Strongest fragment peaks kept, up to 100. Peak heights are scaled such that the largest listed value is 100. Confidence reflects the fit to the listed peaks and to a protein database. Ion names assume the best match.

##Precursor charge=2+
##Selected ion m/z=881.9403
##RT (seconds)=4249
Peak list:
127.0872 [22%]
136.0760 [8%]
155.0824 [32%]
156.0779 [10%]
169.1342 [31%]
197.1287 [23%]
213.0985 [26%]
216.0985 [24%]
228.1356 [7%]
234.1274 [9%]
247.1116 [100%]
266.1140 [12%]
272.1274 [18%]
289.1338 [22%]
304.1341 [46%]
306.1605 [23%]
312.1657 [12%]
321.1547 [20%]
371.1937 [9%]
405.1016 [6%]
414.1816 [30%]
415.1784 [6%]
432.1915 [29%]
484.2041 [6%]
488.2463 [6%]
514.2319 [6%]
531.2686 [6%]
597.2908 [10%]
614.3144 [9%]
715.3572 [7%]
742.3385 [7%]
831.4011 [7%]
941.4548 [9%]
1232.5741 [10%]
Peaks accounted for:
- internal GP-28, 127.09
- imm(Y), 136.08
- internal GP, 155.08
- b2, 216.10
- internal VQ, 228.14
- y2, 247.11
- internal GDV, 272.13
- y3, 304.13
- internal GDVV, 371.19
- y4-18, 414.18
- y4, 432.19
- b5-17, 484.20
- y5-17, 514.23
- y5, 531.27
- b6-17, 597.29
- b6, 614.31
- b8-17, 831.40
Rank 1: TNVEGIYAIGDVVQGPM, probability 0.90
PTMs: none
Calculated monoisotopic mass: 1761.8607 Da
Matched intensity: 61%
Bond coverage: 6 of 16
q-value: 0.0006
Taxon: Brucella abortus
Neutral mass: 1761.866 Da
Cleavage: one end was not made by the enzyme
Order not shown by the fragments: T1-N2, V3-I6, Y7-V12, P16-M17

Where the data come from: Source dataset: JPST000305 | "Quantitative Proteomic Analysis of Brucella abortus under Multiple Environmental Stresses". Biological source: Brucella abortus. Experimental condition: strain: 104-M; material: cells. Proteins were cut into peptides with trypsin. The instrument used was Q Exactive.